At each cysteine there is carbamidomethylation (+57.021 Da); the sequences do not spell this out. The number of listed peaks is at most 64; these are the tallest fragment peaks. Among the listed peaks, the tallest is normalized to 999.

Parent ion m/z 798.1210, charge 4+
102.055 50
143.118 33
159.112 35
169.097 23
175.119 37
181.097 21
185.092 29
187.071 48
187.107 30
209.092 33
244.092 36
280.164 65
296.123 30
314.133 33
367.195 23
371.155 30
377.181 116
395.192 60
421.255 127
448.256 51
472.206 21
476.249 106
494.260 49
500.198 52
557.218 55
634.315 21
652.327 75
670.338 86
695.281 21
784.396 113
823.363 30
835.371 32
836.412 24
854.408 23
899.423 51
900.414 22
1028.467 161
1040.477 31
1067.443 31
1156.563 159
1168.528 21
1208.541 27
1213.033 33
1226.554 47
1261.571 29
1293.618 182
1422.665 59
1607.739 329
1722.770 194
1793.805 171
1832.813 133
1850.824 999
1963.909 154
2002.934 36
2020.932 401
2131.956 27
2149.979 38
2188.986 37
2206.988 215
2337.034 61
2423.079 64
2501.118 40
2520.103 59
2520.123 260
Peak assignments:
y1 +R 175.119
y3 +VF 421.255
y6 +TFD 784.396
y7 +D 899.423
y8 +E 1028.467
y9 +K 1156.563
y10 +H 1293.618
y11 +E 1422.665
y13 +GQ 1607.739
y14 +D 1722.770
y15 +A 1793.805
y16 +G 1850.824
y17 +L 1963.909
y18 +G 2020.932
y19 +E 2149.979
y20 +G 2206.988
y21^2 +E 1168.528
y22 +S 2423.079
y23 +P 2520.123
b7 670.338
b13 1226.554
y16-H2O 1832.813
y18-H2O 2002.934
y19-H2O 2131.956
y20-H2O 2188.986
b2-H2O 209.092
b4-H2O 395.192
b5-H2O 494.260
b7-H2O 652.327
b9-H2O 836.412
b13-H2O 1208.541
a1 102.055
int. VS-CO 159.112
int. VS-H2O 169.097
int. PS 185.092
int. EG 187.071
int. VS 187.107
int. GEG 244.092
int. PSE-H2O 296.123
int. PSE 314.133
int. PSEG 371.155
int. PSEGE 500.198
int. PSEGEG 557.218
Potential peptides:
  EPVSVGTPSEGEGLGADGQEHKEDTFDVFR, 95%
Modifications: none
Molecular formula: C136H205N37O52
Precursor mass error: +0.5 ppm
Share of listed intensity explained: 85%
Precursor neutral mass: 3188.455 Da
Order not fixed by the main ion series: E1-T7, G18-Q19, T25-D27, V28-F29

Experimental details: The proteins were cleaved with trypsin. Spectrometer: Orbitrap Fusion Lumos.